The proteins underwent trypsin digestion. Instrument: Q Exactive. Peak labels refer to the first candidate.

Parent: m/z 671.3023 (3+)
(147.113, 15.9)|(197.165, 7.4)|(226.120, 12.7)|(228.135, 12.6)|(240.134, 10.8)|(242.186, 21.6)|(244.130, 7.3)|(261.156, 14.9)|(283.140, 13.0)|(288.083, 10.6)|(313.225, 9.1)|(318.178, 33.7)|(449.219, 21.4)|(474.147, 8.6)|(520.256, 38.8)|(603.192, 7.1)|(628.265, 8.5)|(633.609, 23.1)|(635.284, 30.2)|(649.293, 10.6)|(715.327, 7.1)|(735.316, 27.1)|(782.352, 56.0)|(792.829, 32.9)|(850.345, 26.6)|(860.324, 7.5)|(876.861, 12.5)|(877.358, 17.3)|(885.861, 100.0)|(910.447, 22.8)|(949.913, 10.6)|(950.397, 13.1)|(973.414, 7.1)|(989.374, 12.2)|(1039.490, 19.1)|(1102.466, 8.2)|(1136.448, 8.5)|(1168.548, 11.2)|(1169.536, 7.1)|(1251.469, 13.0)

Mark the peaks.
{"147.11": "y1", "261.16": "y2", "318.18": "y3", "449.22": "y4", "520.26": "y5", "635.28": "y6", "782.35": "y7", "910.45": "y8", "1039.49": "y9", "649.29": "y11^2", "735.32": "y13^2", "792.83": "y14^2", "850.35": "y15^2", "885.86": "y16^2", "949.91": "y17^2", "633.61": "y17^3", "242.19": "b2", "313.23": "b3", "715.33": "b7", "973.41": "b9", "1102.47": "b10", "244.13": "y2-NH3", "876.86": "y16-H2O^2", "288.08": "internal DDG", "877.36": "y16-H2O^2 13C"}

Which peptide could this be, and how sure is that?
{"LKADDGDEEEKFDAMGNK": 0.99}